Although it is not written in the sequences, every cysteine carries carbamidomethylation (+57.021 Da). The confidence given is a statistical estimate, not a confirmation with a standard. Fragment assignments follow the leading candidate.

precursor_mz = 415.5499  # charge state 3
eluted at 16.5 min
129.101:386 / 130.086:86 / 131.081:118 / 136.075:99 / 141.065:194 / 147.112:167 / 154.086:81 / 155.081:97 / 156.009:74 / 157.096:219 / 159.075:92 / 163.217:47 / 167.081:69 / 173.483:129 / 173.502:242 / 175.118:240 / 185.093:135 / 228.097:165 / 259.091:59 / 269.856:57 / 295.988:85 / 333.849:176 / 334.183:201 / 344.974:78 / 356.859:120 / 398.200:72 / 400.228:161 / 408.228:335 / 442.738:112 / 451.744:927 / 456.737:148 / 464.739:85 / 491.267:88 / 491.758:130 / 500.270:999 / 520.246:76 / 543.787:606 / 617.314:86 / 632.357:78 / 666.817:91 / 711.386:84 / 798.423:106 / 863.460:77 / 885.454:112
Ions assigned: 175.118 = y(1)+, 400.228 = y(3)+, 408.228 = y(7)++, 451.744 = y(8)++, 500.270 = y(9)++, 333.849 = y(9)+++, 543.787 = y(10)++, 159.075 = b(2)+, 711.386 = y(6)-NH3+, 798.423 = y(7)-NH3+, 885.454 = y(8)-NH3+, 442.738 = y(8)-H2O++, 491.267 = y(9)-H2O++, 491.758 = y(9)-NH3++, 141.065 = b(2)-H2O+, 228.097 = b(3)-H2O+, 131.081 = a(2)+, 157.096 = internal SP-CO, 167.081 = internal SP-H2O, 185.093 = internal SP, 334.183 = y(9)+++ isotope
ID: GTSPSSATRPQR
Confidence: near certain
Chemical formula: C49H85N19O19; Mass error: +0.8 ppm; Intensity explained: 68%; Bond coverage: 6 of 11; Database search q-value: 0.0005; Protein: Nuclear pore complex protein Nup93 (Nup93, Q8BJ71); Measured neutral mass: 1243.628 Da; Stretches of unproven order: G1-T2, S6-R9, P10-Q11

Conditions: Species of origin: Mus musculus. Proteolysis: trypsin. Mass spectrometer: Orbitrap Fusion Lumos. Fragmentation method: HCD.